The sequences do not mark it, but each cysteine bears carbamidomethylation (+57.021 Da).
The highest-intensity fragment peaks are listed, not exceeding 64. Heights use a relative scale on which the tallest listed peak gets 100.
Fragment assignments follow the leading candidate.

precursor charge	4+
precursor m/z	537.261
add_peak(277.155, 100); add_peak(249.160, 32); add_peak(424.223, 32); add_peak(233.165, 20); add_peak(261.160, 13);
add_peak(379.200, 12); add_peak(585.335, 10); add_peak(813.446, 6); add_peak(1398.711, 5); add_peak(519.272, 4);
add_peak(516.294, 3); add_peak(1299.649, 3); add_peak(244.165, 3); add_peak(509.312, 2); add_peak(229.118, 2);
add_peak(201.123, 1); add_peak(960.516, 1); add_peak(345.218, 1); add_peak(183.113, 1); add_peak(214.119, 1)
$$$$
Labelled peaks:
244.165	y2+ +PK
1299.649	y10+
1398.711	y11+ +V
229.118	b2+ +LD
201.123	a2+
Top candidate: LDFDEQVNEWFKDVHPK [probable, 90%]
Mods: none; Elemental formula: C99H140N24O30; Theoretical neutral mass: 2145.0167 Da; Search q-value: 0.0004; Protein match: Hsp70-interacting protein N-terminal domain-containing protein (NEMVEDRAFT_v1g79755, A7RFM8); Protein's organism: Nematostella vectensis; Measured neutral mass: 2145.015 Da; Stretches of unproven order: L1-D2, F3-Q6, N8-H15, P16-K17

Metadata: Species sampled: Nematostella vectensis. Digestion: trypsin. The instrument in this experiment was Q Exactive. The software merged each recognised isotope cluster into one peak at charge 1.